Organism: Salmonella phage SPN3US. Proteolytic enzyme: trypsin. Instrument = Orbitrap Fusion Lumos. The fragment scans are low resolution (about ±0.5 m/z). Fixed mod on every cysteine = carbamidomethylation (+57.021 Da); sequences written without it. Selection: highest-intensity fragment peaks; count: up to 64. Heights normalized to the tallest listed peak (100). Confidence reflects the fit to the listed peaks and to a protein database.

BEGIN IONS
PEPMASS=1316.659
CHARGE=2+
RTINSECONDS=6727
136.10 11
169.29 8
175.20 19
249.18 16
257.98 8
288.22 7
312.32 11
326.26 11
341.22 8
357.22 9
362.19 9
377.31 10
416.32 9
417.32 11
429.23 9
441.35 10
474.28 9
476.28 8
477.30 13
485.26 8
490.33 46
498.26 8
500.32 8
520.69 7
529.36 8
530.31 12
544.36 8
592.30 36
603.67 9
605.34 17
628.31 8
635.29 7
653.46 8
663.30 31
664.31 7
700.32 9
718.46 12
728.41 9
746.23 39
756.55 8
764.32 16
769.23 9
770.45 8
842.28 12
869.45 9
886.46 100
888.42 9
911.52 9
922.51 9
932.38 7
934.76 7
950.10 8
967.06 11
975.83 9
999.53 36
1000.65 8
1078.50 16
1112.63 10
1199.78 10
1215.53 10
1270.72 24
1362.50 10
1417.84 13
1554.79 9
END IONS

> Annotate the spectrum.
y(8) = 886.46; y(4) = 490.33; b(7)-H2O = 746.23; b(5) = 592.30; y(9) = 999.53; b(6) = 663.30; y(12) = 1270.72; y(1) = 175.20; y(5) = 605.34; b(2) = 249.18; b(7) = 764.32; b(9) = 1078.50; b(4) = 477.30; y(13) = 1417.84; y(6) = 718.46; y(15)++ = 842.28; b(10) = 1215.53; y(3) = 377.31; y(11) = 1199.78; b(11) = 1362.50; y(10) = 1112.63; a(8) or b(16)++ = 922.51; y(8)-NH3 = 869.45; b(3) = 362.19; y(14) = 1554.79; y(9) M+1 = 1000.65; b(8)-H2O = 932.38; a(6) = 635.29; b(6) M+1 = 664.31

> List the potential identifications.
[Gln->pyro-Glu]-QHIDDATWQHFASLLPALDLTTR
Certainty: very strong